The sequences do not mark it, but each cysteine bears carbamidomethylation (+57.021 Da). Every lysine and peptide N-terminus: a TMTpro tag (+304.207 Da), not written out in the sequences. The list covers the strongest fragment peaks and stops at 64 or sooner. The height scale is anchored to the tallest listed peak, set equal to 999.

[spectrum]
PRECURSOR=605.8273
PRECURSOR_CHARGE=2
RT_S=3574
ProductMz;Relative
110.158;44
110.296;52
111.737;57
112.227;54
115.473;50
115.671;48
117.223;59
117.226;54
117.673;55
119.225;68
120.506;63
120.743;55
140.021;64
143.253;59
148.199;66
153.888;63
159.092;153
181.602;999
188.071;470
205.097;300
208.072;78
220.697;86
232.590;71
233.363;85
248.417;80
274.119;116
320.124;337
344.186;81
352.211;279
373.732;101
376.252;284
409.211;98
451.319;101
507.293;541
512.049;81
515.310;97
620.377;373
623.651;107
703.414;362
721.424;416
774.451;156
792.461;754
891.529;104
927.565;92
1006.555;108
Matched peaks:
immonium W	159.092
y1	205.097
y2	320.124
b1	376.252
b2	507.293
b3	620.377
b4-18	703.414
b4	721.424
b5-18	774.451
b5	792.461
b6	891.529
b7	1006.555
Candidate sequences:
1. AMLTAVDW (0.99)
PTMs: only the fixed ones
Elemental formula: C49[13C]7H88N10[15N]2O15S
Explained intensity: 50%
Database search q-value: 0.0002
Termini: one end was not made by the enzyme
Order taken from the database: none

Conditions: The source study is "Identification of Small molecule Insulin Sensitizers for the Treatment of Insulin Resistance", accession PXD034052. Organism(s): Mus musculus. Sample conditions: multiplex: pooled TMTpro-16plex channels of mixed experimental conditions. Digestion protease: trypsin. The mass spectrometer used was Orbitrap Eclipse, with HCD as the fragmentation method.